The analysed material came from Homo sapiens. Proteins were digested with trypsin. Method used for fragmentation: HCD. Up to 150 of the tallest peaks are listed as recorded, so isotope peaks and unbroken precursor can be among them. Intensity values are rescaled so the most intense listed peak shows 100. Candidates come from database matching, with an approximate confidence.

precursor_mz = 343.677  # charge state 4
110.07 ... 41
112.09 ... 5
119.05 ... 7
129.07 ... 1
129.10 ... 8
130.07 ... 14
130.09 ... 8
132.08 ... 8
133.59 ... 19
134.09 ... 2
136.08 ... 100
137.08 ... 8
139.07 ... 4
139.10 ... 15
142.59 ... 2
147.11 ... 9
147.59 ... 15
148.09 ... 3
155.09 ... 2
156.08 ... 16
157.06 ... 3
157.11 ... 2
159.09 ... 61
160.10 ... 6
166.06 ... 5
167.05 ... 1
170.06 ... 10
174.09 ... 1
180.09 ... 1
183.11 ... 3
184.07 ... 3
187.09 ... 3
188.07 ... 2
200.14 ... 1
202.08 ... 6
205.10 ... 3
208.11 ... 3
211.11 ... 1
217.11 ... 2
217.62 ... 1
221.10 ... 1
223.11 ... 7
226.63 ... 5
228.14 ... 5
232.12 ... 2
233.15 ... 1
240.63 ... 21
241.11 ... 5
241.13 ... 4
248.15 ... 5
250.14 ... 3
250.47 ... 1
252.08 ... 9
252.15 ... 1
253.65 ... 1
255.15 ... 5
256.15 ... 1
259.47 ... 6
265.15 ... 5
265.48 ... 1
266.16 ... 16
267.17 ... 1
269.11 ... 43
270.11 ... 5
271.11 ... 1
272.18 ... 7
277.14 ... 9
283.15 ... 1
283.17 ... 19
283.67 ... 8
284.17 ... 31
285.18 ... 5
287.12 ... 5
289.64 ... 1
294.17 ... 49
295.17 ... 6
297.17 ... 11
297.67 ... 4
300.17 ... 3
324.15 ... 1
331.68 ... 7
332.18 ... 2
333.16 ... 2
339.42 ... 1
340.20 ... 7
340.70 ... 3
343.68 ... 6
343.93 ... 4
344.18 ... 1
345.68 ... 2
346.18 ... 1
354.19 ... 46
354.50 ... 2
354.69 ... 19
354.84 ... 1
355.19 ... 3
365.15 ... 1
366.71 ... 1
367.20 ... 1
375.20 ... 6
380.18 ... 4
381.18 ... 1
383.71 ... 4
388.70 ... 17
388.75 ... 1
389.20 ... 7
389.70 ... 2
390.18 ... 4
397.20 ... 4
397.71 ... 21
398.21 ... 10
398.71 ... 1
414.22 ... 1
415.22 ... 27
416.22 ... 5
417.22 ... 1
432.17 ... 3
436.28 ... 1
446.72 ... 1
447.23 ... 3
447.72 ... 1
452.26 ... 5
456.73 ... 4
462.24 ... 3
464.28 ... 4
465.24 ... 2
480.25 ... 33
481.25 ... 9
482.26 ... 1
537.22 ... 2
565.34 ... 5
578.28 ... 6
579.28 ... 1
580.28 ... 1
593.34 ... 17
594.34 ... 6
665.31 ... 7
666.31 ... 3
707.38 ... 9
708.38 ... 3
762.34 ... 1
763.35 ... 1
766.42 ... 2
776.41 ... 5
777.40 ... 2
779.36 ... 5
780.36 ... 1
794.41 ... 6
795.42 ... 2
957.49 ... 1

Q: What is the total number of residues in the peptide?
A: Peptide length = 10 residues.

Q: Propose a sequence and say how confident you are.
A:
1. RHWLNSYMHK: secure

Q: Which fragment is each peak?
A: 147.11 (y1+) | 284.17 (y2+) | 142.59 (y2++) | 415.22 (y3+) | 208.11 (y3++) | 139.07 (y3+++) | 578.28 (y4+) | 289.64 (y4++) | 665.31 (y5+) | 333.16 (y5++) | 779.36 (y6+) | 390.18 (y6++) | 446.72 (y7++) | 294.17 (b2+) | 147.59 (b2++) | 480.25 (b3+) | 240.63 (b3++) | 593.34 (b4+) | 297.17 (b4++) | 707.38 (b5+) | 354.19 (b5++) | 794.41 (b6+) | 397.71 (b6++) | 957.49 (b7+) | 129.10 (y1-H2O+) | 130.09 (y1-NH3+) | 266.16 (y2-H2O+) | 324.15 (y5-H2O++) | 762.34 (y6-NH3+) | 381.18 (y6-H2O++) | 277.14 (b2-NH3+) | 462.24 (b3-H2O+) | 345.68 (b5-NH3++) | 776.41 (b6-H2O+) | 388.70 (b6-H2O++) | 452.26 (a3+) | 565.34 (a4+) | 766.42 (a6+) | 339.42 (precursor-NH3++++) | 343.68 (precursor++++) | 174.09 (int NS-CO) | 184.07 (int NS-H2O) | 202.08 (int NS) | 228.14 (int LN) | 241.11 (int MH-CO) | 269.11 (int MH) | 272.18 (int WL-CO) | 300.17 (int WL) | 365.15 (int NSY) | 414.22 (int WLN) | 432.17 (int YMH) | 110.07 (immonium H) | 112.09 (immonium R-NH3) | 136.08 (immonium Y) | 159.09 (immonium W) | 137.08 (immonium Y isotope) | 148.09 (b2++ isotope) | 160.10 (immonium W isotope) | 241.13 (b3++ isotope) | 267.17 (y2-H2O+ isotope) | 270.11 (int MH isotope) | 285.18 (y2+ isotope) | 295.17 (b2+ isotope) | 297.67 (b4++ isotope) | 343.93 (precursor++++ isotope) | 344.18 (precursor++++ 2nd isotope) | 346.18 (b5-NH3++ isotope) | 354.69 (b5++ isotope) | 355.19 (b5++ 2nd isotope) | 389.20 (b6-H2O++ isotope) | 389.70 (b6-H2O++ 2nd isotope) | 398.21 (b6++ isotope) | 398.71 (b6++ 2nd isotope) | 416.22 (y3+ isotope) | 481.25 (b3+ isotope) | 482.26 (b3+ 2nd isotope) | 579.28 (y4+ isotope) | 594.34 (b4+ isotope) | 666.31 (y5+ isotope) | 708.38 (b5+ isotope) | 763.35 (y6-NH3+ isotope) | 777.40 (b6-H2O+ isotope) | 780.36 (y6+ isotope) | 795.42 (b6+ isotope)

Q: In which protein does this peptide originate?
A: Tuberoinfundibular peptide of 39 residues (PTH2, Q96A98), residues 84 to 93.